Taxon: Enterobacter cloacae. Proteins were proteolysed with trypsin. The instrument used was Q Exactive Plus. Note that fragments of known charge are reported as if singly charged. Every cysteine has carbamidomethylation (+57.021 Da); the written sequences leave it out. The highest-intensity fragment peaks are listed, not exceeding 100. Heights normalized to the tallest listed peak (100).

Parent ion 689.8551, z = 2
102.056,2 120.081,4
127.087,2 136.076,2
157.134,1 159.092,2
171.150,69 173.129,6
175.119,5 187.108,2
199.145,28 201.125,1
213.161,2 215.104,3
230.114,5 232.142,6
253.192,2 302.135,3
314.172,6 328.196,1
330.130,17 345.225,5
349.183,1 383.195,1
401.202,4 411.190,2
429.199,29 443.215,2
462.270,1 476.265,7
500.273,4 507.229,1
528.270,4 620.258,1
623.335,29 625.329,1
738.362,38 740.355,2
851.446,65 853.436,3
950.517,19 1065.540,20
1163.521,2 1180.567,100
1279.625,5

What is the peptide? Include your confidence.
VVDDVIDFMLGR
Confidence in the match: 99%

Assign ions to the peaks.
120.081  immonium F
171.150  a2
175.119  y1
187.108  int(VD-CO)
199.145  b2
213.161  int(VI)
215.104  int(VD)
232.142  y2
314.172  b3
328.196  y3-NH3
330.130  int(VDD)
345.225  y3
401.202  a4
411.190  b4-H2O
429.199  b4
443.215  int(DDVI)
476.265  y4
500.273  a5
507.229  int(IDFM)
528.270  b5
623.335  y5
738.362  y6
851.446  y7
950.517  y8
1065.540  y9
1180.567  y10

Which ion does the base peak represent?
The peak at m/z 1180.567 is assigned to y10, which represents the last 10 residues (DDVIDFMLGR), charge 1+.

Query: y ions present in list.
y1, y2, y3, y4, y5, y6, y7, y8, y9 and y10.

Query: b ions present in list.
b2, b3, b4 and b5.

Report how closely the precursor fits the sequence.
The deviation from the calculated m/z of 689.8554 is -0.4 ppm.